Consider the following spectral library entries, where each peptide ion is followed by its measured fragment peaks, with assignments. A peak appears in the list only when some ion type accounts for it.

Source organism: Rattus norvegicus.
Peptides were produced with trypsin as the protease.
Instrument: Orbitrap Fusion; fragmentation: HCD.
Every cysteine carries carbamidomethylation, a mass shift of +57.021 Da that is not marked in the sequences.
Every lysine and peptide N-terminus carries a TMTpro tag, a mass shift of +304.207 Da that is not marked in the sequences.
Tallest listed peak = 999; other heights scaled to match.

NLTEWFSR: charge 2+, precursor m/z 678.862
120.08 [410] [imm F]
157.11 [54] [y1-H2O]
158.09 [246] [y1-NH3]
159.09 [680] [imm W]
175.12 [714] [y1]
207.11 [51] [internal-FS-CO]
235.11 [65] [internal-FS]
245.12 [153] [y2-NH3]
262.15 [148] [y2]
305.21 [156] [whole tag]
306.16 [114] [internal-WF-CO]
316.13 [61] [internal-EW]
334.15 [77] [internal-WF]
391.26 [83] [a1]
392.19 [180] [y3-NH3]
409.22 [178] [y3]
417.18 [99] [internal-TEW]
419.26 [411] [b1]
504.35 [80] [a2]
532.34 [249] [b2]
577.29 [51] [y4-H2O]
578.27 [127] [y4-NH3]
595.30 [999] [y4]
615.38 [84] [b3-H2O]
633.39 [262] [b3]
706.33 [53] [y5-H2O]
724.34 [97] [y5]
734.44 [106] [a4]
744.42 [104] [b4-H2O]
762.43 [720] [b4]
825.39 [125] [y6]
920.52 [103] [a5]
938.47 [140] [y7]
948.51 [120] [b5]
Est. probability: 99%

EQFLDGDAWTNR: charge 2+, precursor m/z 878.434
120.08 [67] [imm F]
158.09 [143] [y1-NH3]
159.09 [157] [imm W]
175.12 [398] [y1]
272.14 [78] [y2-NH3]
289.16 [42] [y2]
305.21 [288] [whole tag]
373.18 [124] [y3-NH3]
390.21 [64] [y3]
406.26 [85] [a1]
434.26 [279] [b1]
534.32 [50] [a2]
562.32 [155] [b2]
630.30 [88] [y5-NH3]
647.33 [999] [y5]
681.39 [56] [a3]
709.38 [154] [b3]
819.37 [440] [y7]
820.38 [464] [y7 iso1]
822.47 [52] [b4]
937.49 [65] [b5]
Est. probability: 99%

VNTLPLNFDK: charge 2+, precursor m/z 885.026
120.08 [32] [imm F]
183.15 [78] [internal-LP-CO]
211.14 [66] [internal-LP]
216.10 [36] [internal-NT]
262.12 [25] [internal-NF]
305.21 [556] [whole tag]
325.19 [140] [internal-PLN]
376.29 [531] [a1]
404.28 [903] [b1]
451.32 [999] [y1]
472.25 [46] [internal-PLNF]
490.33 [56] [a2]
518.33 [642] [b2]
566.35 [251] [y2]
587.28 [133] [internal-PLNFD]
591.38 [277] [a3]
601.36 [331] [b3-H2O]
619.37 [917] [b3]
704.46 [333] [a4]
713.42 [212] [y3]
714.45 [224] [b4-H2O]
732.46 [589] [b4]
810.43 [36] [y4-NH3]
827.46 [198] [y4]
829.51 [35] [b5]
940.54 [33] [y5]
942.59 [45] [b6]
1019.58 [41] [y6-H2O]
1020.57 [45] [y6-NH3]
1037.59 [622] [y6]
1056.64 [34] [b7]
1150.68 [44] [y7]
1318.73 [27] [b9]
Est. probability: 99%

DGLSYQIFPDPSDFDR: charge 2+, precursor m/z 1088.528
120.08 [40] [imm F]
136.08 [14] [imm Y]
157.11 [13] [y1-H2O]
158.09 [25] [y1-NH3]
175.12 [297] [y1]
185.09 [16] [internal-PS]
213.09 [21] [internal-PD]
235.11 [27] [internal-DF-CO]
263.10 [14] [internal-DF]
273.12 [29] [y2-NH3]
282.11 [21] [internal-DPS-H2O]
292.13 [11] [internal-YQ]
300.12 [48] [internal-DPS]
305.21 [30] [whole tag]
415.15 [12] [internal-DPSD]
420.19 [17] [y3-NH3]
420.24 [161] [b1]
437.21 [294] [y3]
447.19 [23] [internal-PSDF]
477.26 [85] [b2]
512.20 [13] [internal-PDPSD]
535.21 [21] [y4-NH3]
552.24 [26] [y4]
562.21 [60] [internal-PSDFD]
562.35 [58] [a3]
590.35 [89] [b3]
649.38 [14] [a4]
659.37 [50] [b4-H2O]
677.38 [114] [b4]
718.32 [83] [y6-H2O]
719.30 [44] [y6-NH3]
736.33 [999] [y6]
812.45 [34] [a5]
822.43 [41] [b5-H2O]
834.32 [12] [y7-NH3]
840.44 [41] [b5]
940.51 [22] [a6]
948.41 [28] [y8]
968.50 [161] [b6]
1053.59 [18] [a7]
1081.58 [52] [b7]
1095.47 [21] [y9]
1756.81 [24] [y15]
Est. probability: 99%